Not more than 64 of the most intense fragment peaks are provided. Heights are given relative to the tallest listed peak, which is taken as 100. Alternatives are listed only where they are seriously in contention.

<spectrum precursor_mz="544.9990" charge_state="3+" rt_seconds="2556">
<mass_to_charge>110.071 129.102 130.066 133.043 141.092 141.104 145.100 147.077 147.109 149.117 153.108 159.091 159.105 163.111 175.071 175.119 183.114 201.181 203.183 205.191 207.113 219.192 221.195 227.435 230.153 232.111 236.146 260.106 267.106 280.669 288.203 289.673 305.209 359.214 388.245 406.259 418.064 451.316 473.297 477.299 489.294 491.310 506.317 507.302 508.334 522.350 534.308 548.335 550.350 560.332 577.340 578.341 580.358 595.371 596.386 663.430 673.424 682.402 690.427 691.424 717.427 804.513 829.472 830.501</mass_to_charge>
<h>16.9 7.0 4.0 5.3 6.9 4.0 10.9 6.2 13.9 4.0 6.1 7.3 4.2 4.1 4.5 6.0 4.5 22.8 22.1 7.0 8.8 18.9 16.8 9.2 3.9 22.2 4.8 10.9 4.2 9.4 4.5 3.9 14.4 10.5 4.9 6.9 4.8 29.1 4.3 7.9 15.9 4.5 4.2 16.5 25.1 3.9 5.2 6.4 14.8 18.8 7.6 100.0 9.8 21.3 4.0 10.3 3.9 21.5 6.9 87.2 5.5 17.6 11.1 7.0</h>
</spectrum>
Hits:
1. [iTRAQ8plex]-TTALIFSSGK[iTRAQ8plex], possible, 50%
2. [iTRAQ8plex]-TTALLFSSGK[iTRAQ8plex], possible, 50%
Precursor neutral mass: 1631.975 Da
Fragment annotation for the first candidate: 451.316 = y1, 508.334 = y2, 595.371 = y3, 682.402 = y4, 829.472 = y5, 406.259 = b1, 507.302 = b2, 578.341 = b3, 691.424 = b4, 804.513 = b5, 491.310 = y2-17, 289.673 = y3-17^2, 489.294 = b2-18, 560.332 = b3-18, 673.424 = b4-18, 550.350 = a3, 663.430 = a4, 147.077 = int. SS-28, 175.071 = int. SS

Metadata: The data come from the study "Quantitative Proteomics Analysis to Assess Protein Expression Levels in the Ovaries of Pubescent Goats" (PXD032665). The sample was taken from Capra hircus. Sample details: strain: Anhui white goat; material: ovary; itraq mix: prepubertal and pubertal ovaries. Cleavage enzyme: trypsin. Mass spectrometer used: Q Exactive HF.